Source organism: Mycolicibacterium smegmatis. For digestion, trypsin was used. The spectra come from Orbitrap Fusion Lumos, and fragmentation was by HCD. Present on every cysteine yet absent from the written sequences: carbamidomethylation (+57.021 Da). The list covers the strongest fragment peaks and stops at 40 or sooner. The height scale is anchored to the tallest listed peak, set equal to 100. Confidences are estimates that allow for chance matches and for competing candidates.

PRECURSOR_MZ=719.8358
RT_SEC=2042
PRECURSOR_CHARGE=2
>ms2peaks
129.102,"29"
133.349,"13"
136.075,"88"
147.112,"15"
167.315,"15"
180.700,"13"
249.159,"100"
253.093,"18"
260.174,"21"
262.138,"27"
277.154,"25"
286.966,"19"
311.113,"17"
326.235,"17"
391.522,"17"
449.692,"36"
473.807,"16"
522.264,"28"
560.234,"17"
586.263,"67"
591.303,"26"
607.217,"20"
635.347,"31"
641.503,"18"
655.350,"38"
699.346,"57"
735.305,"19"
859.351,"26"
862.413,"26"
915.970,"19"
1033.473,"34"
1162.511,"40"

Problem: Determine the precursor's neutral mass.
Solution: 1437.657 Da, which is the difference m/z − 1.00728 multiplied by 2.

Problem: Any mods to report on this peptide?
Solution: Yes, specifically oxidation on M10.

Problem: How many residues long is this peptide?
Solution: Residues: 11.

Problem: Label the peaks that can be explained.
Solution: 586.26 [y4], 699.35 [y5 +I], 862.41 [y6 +Y], 1033.47 [y8 +NG], 1162.51 [y9 +E], 277.15 [b2 +LY], 522.26 [y4-CH4SO], 635.35 [y5-CH4SO], 560.23 [b5-NH3], 249.16 [a2], 136.08 [immonium Y]

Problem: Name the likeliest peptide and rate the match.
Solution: LYENGYITYM[Oxidation]R, 99%

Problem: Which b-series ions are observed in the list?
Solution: b2.

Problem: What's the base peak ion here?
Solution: m/z 249.159 is labelled a2, which refers to the first 2 residues (LY), charge 1+, minus CO.

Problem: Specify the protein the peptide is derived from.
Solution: DNA topoisomerase 1 (topA, A0R5D9), residues 331 to 341.